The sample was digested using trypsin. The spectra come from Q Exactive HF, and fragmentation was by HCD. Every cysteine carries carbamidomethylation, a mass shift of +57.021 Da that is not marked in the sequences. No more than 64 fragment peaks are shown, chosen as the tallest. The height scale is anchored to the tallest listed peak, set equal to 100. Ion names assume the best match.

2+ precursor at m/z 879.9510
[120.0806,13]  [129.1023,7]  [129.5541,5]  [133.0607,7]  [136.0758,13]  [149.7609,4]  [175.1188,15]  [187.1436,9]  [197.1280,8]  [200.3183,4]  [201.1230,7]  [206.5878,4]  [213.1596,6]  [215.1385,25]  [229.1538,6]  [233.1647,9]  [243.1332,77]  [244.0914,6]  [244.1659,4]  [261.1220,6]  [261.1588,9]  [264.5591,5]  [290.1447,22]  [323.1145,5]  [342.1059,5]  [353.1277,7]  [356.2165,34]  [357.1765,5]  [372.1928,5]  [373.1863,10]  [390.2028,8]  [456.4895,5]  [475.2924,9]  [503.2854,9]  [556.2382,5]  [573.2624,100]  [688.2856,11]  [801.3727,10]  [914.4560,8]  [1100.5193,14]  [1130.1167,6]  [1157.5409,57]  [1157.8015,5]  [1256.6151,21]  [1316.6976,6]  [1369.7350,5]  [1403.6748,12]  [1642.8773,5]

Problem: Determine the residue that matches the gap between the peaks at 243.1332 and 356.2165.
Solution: They sit 113.0833 apart, and that matches leucine or isoleucine (L/I) (residue mass 113.0841).

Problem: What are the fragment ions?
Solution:
  175.1188 y(1) +R
  290.1447 y(2) +D
  573.2624 y(5) +PAD
  688.2856 y(6) +D
  801.3727 y(7) +I
  914.4560 y(8) +L
  1100.5193 y(10) +GE
  1157.5409 y(11) +G
  1256.6151 y(12) +V
  1403.6748 y(13) +F
  243.1332 b(2) +IE
  356.2165 b(3) +L
  503.2854 b(4) +F
  556.2382 y(5)-NH3
  215.1385 a(2)
  475.2924 a(4)
  233.1647 int. LF-CO
  244.0914 int. GGE
  261.1588 int. LF
  357.1765 int. GGEL
  372.1928 int. ELF-H2O
  390.2028 int. ELF
  120.0806 immonium F

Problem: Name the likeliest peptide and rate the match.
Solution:
* IELFVGGELIDPADDR - 99%

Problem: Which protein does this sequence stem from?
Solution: Ubiquitin carboxyl-terminal hydrolase 9X (USP9X, Q93008), residues 932 to 947.

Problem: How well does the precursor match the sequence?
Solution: theoretical_mz=879.9491; error=+2.2 ppm.

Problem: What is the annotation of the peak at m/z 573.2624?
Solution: Peak m/z 573.2624 -> y(5): the last 5 residues (PADDR), charge 1+.

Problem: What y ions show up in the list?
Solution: y1, y2, y5, y6, y7, y8, y10, y11, y12 and y13.